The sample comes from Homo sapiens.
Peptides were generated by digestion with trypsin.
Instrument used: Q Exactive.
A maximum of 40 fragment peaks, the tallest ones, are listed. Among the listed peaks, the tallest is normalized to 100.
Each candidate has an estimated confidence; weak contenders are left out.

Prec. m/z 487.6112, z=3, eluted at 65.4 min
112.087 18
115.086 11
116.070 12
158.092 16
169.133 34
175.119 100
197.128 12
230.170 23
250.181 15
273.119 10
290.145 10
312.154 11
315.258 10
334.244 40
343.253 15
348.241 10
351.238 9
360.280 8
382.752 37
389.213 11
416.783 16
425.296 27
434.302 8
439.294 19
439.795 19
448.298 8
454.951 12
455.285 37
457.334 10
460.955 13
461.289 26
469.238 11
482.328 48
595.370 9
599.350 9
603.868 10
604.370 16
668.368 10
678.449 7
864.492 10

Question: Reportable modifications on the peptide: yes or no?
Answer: Yes. The peptide carries the following: a TMT 6/10/11-plex tag on the N-terminus and phosphorylation on S5.

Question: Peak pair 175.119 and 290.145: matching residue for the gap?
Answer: The separation is 115.026, consistent with aspartate (D) at residue mass 115.027.

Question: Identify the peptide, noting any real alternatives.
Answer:
#1 (+229.16)-IRPVS(+79.97)LPVDR (99%)

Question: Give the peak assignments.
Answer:
imm. R-NH3	112.087
y1-NH3	158.092
PV-CO internal	169.133
y1	175.119
PV internal	197.128
tag ion	230.170
b2++	250.181
y2-NH3	273.119
y2	290.145
PVD internal	312.154
a1	315.258
b1	343.253
b4++	348.241
b5-H3PO4++	382.752
y3	389.213
b6-H3PO4++	439.294
b6-H3PO4++ isotope	439.795
p-H3PO4+++	454.951
y4-NH3	469.238
b2-NH3	482.328
y5	599.350
y6-H3PO4	668.368
b4-NH3	678.449
y8-H3PO4	864.492

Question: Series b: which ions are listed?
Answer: b1, b2 and b4.